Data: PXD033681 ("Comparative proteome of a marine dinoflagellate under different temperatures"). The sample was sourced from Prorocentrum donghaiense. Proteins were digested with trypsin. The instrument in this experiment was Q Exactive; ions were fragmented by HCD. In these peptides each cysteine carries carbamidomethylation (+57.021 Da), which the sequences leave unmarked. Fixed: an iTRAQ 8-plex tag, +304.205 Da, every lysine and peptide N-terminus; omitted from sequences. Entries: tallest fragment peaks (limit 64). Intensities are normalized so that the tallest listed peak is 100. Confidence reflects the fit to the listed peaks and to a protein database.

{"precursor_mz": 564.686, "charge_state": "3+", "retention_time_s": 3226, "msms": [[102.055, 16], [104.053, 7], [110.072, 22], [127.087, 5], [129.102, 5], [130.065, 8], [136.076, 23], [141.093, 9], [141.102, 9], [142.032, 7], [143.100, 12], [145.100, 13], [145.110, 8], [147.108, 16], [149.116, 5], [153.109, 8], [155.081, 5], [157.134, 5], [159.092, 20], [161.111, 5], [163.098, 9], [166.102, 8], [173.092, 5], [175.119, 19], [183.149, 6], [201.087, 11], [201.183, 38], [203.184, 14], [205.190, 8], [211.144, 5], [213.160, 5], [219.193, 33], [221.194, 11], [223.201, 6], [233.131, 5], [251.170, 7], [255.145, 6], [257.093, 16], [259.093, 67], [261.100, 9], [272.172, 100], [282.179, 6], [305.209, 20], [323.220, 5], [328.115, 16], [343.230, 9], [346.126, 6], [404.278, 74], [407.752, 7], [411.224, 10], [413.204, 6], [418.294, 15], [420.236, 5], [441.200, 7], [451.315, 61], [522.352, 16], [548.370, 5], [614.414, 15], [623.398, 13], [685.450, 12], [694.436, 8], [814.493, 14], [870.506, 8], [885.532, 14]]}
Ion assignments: 451.315 is y1+ | 522.352 is y2+ | 623.398 is y3+ | 694.436 is y4+ | 404.278 is b1+ | 614.414 is b3+ | 685.450 is b4+ | 814.493 is b5+ | 885.532 is b6+ | 282.179 is internal-PLA | 411.224 is internal-PLAE | 102.055 is imm. E | 305.209 is tag ion
First choice: VPLAEALATAK
Posterior probability: 99%
Theoretical neutral mass: 1691.0443 Da
Explained intensity: 30%
Backbone bonds with an ion: 9 of 10
Protein match: Uncharacterized protein (PCOR1329_LOCUS57046, A0ABN9VDH7)
Position in protein: 139-149
Observed mass: 1691.036 Da
Stretches of unproven order: P2-L3